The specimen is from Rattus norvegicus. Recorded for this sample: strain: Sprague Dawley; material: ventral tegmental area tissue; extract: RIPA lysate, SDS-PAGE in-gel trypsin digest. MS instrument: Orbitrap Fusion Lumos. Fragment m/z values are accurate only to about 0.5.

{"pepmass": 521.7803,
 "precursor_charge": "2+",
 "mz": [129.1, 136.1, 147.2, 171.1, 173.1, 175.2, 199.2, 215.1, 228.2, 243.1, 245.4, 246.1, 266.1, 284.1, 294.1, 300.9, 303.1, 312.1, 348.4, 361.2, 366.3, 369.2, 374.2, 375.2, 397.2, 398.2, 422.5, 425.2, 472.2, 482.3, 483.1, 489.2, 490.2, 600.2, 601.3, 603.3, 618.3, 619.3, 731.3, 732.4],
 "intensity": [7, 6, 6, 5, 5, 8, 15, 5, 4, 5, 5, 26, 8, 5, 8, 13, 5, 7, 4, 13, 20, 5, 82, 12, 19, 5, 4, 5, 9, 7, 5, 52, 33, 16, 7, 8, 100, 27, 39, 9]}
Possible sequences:
1) (-17.03)-QSLIEDARK (0.99)
Modified residues: ammonia loss on the N-terminus | Formula: C44H75N13O16 | Calculated mass: 1041.5455 Da | Error: +0.5 ppm | Explained intensity: 72% | From protein: Tyrosine 3-monooxygenase (Th, P04177) | Protein positions: 39-47 | Species: Rattus norvegicus | Residues the ladder does not order: Q1-S2
Labelled peaks: 129.1 (y1-H2O+); 147.2 (y1+); 171.1 (a2+); 199.2 (b2+); 284.1 (a3+); 294.1 (b3-H2O+); 303.1 (y2+); 312.1 (b3+); 366.3 (y6++); 374.2 (y3+); 375.2 (y3+ isotope); 397.2 (a4+); 425.2 (b4+); 472.2 (y4-NH3+); 489.2 (y4+); 600.2 (y5-H2O+); 618.3 (y5+); 619.3 (y5+ isotope); 731.3 (y6+); 732.4 (y6+ isotope)